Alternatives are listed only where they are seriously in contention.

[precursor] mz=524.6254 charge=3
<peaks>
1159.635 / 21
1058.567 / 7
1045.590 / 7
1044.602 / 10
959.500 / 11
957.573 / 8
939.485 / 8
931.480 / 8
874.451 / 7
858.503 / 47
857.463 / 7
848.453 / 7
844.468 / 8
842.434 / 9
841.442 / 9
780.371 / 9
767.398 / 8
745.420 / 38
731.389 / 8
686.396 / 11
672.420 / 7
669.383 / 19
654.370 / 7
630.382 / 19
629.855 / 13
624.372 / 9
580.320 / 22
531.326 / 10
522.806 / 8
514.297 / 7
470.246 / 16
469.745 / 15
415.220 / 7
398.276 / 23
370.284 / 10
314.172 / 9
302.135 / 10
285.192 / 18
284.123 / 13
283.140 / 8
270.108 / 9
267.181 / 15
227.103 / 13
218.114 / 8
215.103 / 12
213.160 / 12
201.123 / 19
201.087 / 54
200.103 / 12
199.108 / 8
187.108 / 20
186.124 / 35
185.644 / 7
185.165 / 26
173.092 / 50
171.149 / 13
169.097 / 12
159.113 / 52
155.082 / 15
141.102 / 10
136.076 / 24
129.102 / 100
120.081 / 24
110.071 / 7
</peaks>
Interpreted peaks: a2 = 173.092 | b2 = 201.087 | int(VDS-H2O) = 284.123 | int(VDS) = 302.135 | b3 = 314.172 | int(LVDS) = 415.220 | y4-NH3 = 514.297 | y9++ = 522.806 | y4 = 531.326 | y10++ = 580.320 | y11++ = 629.855 | y12++ = 686.396 | y6 = 745.420 | y7 = 858.503 | y8 = 957.573 | y9 = 1044.602 | y10 = 1159.635
Suggested sequence: AELVDSVLDVVRKE
ID confidence: 0.99
Modifications: none
Elemental formula: C68H118N18O24
Calculated mass: 1570.8566 Da
Error: -1.4 ppm
Precursor neutral mass: 1570.854 Da
Residues the ladder does not order: A1-E2, D9-V10, V11-E14

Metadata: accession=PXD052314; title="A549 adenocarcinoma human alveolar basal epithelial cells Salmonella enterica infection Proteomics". Organisms in this study: Escherichia coli and Homo sapiens. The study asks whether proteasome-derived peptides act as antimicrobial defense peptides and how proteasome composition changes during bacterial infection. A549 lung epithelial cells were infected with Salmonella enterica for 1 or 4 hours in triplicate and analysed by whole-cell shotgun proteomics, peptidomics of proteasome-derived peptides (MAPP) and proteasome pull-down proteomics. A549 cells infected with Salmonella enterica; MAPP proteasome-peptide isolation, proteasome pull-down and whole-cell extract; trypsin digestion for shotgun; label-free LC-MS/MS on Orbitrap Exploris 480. The sample: strain: A549; material: cells. There was no protease digestion in this experiment. For these measurements the instrument was Orbitrap Exploris 480 and fragmentation was done by HCD.